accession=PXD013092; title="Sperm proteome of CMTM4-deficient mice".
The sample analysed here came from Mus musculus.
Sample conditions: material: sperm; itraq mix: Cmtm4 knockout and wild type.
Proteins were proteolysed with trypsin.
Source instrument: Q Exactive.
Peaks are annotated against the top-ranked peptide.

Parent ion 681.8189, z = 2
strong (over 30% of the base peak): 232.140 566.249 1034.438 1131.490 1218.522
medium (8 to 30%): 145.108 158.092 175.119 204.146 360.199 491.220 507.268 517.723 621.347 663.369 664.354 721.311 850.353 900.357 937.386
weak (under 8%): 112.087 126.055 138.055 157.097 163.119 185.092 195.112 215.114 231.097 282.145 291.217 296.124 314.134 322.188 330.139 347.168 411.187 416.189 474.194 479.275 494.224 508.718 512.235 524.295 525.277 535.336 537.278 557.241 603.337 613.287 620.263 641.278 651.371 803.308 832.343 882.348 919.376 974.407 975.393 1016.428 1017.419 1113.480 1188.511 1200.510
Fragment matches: 232.140 [b1+], 1034.438 [y10+], 1131.490 [b10+], 566.249 [y11++], 937.386 [y9+], 491.220 [y5+], 175.119 [y1+], 204.146 [a1+], 145.108 [cleaved tag], 721.311 [y7+], 517.723 [y10++], 850.353 [y8+], 158.092 [y1-NH3+], 1113.480 [b10-H2O+], 620.263 [y6+], 411.187 [int(PPSE)], 185.092 [int(PS)], 157.097 [int(PS-CO)], 215.114 [y2-NH3+], 641.278 [int(PPSETE)], 1016.428 [y10-H2O+], 282.145 [int(PPS)], 296.124 [int(PSE-H2O)], 314.134 [int(PSE)], 1017.419 [y10-NH3+], 919.376 [y9-H2O+], 195.112 [int(PP)], 508.718 [y10-H2O++], 1188.511 [b11+], 112.087 [Imm-R-NH3], 512.235 [int(PPSET)], 474.194 [y5-NH3+], 416.189 [y4-H2O+], 330.139 [y3-NH3+], 557.241 [y11-H2O++], 347.168 [y3+], 832.343 [y8-H2O+], 231.097 [int(ET)]
Best match: [+144.1021]-SPPSETEGSDGR
Match confidence: 99%
PTMs: an iTRAQ 4-plex tag on the N-terminus
Theoretical neutral mass: 1361.6181 Da
Error: +3.8 ppm
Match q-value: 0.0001
Source protein: Phosphatidylinositol 5-phosphate 4-kinase type-2 gamma (Pip4k2c, Q91XU3)
Protein positions: 129-140
Taxon: Mus musculus
Order not shown by the fragments: G8-S9